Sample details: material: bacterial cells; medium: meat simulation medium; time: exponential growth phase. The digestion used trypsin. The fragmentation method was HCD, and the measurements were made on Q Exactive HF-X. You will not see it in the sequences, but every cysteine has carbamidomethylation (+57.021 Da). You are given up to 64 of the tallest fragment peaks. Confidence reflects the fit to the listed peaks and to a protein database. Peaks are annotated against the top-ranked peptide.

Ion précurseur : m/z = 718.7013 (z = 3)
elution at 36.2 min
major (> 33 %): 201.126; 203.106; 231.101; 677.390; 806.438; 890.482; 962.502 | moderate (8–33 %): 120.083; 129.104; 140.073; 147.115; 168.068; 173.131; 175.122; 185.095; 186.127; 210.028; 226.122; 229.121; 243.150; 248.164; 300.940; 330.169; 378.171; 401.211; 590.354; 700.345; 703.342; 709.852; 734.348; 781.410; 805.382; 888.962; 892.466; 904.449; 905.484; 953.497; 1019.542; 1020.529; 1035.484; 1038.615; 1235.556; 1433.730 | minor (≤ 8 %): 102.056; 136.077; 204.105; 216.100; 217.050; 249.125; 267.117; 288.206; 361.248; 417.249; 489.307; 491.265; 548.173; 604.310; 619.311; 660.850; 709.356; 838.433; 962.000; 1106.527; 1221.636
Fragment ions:
147.115,y1
248.164,y2
361.248,y3
489.307,y5
590.354,y6
677.390,y7
806.438,y8
905.484,y9
1019.542,y10
1221.636,y12
1433.730,y14
781.410,y15^2
838.433,y16^2
888.962,y17^2
962.502,y18^2
231.101,b2
378.171,b3
129.104,y1-H2O
953.497,y18-H2O^2
703.342,b6-H2O
203.106,a2
201.126,internal VE-CO
216.100,internal TN
229.121,internal VE
243.150,internal NK
249.125,internal FT
491.265,internal FTNK
102.056,imm(E)
120.083,imm(F)
Best hit: TEFTNKPN(deam)TTNVESTGAITK (75%); alternatively TEFTNKPNTTN(deam)VESTGAITK (15%)
Positional isomers that this scan does not fully resolve.
Measured neutral mass: 2153.082 Da